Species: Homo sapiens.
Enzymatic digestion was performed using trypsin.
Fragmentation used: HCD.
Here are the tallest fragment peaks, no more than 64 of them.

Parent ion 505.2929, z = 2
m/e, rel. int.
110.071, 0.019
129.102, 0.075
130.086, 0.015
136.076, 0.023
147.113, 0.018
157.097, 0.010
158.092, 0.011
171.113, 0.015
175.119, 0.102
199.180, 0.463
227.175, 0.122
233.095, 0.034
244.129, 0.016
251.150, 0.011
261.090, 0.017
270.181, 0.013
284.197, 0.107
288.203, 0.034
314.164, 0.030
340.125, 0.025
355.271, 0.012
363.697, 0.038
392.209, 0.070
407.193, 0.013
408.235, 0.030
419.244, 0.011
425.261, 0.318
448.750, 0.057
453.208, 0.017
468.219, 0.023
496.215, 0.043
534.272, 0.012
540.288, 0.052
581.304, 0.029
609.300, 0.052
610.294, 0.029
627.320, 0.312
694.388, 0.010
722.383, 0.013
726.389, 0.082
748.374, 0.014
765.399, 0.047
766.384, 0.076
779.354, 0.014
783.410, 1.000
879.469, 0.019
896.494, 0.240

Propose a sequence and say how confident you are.
ILGVSDHIR
Estimated confidence: 99%

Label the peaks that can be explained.
110.071 → H immonium
129.102 → int(GV-CO)
157.097 → int(GV)
158.092 → y1-NH3
171.113 → int(LG)
175.119 → y1
199.180 → a2
227.175 → b2
244.129 → int(GVS)
251.150 → int(HI)
270.181 → int(LGV)
284.197 → b3
288.203 → y2
314.164 → y5²⁺
340.125 → int(SDH)
363.697 → y6²⁺
392.209 → y7²⁺
408.235 → y3-NH3
425.261 → y3
448.750 → y8²⁺
453.208 → int(SDHI)
540.288 → y4
610.294 → y5-NH3
627.320 → y5
694.388 → a7
722.383 → b7
726.389 → y6
765.399 → y7-H2O
766.384 → y7-NH3
783.410 → y7
879.469 → y8-NH3
896.494 → y8

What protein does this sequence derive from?
Probable C-mannosyltransferase DPY19L2 (DPY19L2, Q6NUT2), residues 447 to 455.